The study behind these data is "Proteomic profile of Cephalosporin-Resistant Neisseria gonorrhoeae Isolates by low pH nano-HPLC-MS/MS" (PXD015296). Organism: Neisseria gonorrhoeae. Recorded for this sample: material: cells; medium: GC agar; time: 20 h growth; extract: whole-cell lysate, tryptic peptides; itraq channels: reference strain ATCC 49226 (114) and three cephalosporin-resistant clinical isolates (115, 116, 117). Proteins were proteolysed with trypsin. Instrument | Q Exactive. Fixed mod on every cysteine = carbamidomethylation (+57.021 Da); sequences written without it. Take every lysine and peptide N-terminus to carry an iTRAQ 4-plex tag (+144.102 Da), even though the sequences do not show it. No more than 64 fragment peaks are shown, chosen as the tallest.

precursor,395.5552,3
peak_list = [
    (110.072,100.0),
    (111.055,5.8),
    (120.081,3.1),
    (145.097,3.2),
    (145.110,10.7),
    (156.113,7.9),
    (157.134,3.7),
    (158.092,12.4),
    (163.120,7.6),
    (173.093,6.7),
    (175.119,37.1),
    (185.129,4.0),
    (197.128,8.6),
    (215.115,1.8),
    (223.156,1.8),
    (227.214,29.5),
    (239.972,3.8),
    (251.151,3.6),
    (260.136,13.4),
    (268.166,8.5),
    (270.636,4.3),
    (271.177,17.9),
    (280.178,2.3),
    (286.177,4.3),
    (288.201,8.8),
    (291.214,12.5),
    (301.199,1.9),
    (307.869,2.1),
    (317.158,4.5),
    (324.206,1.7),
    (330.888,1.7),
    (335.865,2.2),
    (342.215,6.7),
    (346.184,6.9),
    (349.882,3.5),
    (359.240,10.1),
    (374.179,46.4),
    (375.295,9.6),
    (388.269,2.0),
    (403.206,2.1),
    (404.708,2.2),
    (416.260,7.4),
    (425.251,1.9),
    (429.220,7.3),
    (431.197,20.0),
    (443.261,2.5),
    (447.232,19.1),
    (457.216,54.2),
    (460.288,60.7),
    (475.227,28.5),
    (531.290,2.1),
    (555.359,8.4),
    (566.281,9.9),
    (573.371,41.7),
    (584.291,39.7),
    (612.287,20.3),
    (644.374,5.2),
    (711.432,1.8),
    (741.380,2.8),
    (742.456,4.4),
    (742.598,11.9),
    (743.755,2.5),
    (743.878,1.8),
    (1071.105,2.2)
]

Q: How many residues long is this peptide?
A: 10 residues in total.

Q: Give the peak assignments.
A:
- y1 +R, 175.119
- y2 +L, 288.201
- y3 +A, 359.240
- y4 +T, 460.288
- y5 +L, 573.371
- b1 +D, 260.136
- b2 +G, 317.158
- b3 +G, 374.179
- b4 +T, 475.227
- b5 +H, 612.287
- y1-NH3, 158.092
- y2-NH3, 271.177
- y3-NH3, 342.215
- y4-NH3, 443.261
- y5-H2O, 555.359
- b4-H2O, 457.216
- b7-H2O++, 404.708
- a3, 346.184
- a4, 447.232
- a5, 584.291
- int TA-CO, 145.097
- int AL-CO, 157.134
- int TA, 173.093
- int AL, 185.129
- int HL-CO, 223.156
- int HL, 251.151
- int LTA-H2O, 268.166
- int LTA, 286.177
- Imm-H, 110.072
- tag ion, 145.110

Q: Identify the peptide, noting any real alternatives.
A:
* DGGTHLTALR, near certain, 99%

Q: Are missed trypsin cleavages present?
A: There are none.

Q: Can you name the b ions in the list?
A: b1, b2, b3, b4 and b5.

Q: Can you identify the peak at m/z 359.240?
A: What appears at m/z 359.240 is y3, namely the last 3 residues (ALR), charge 1+.

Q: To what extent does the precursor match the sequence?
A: Expected m/z 395.5550; deviation +0.5 ppm.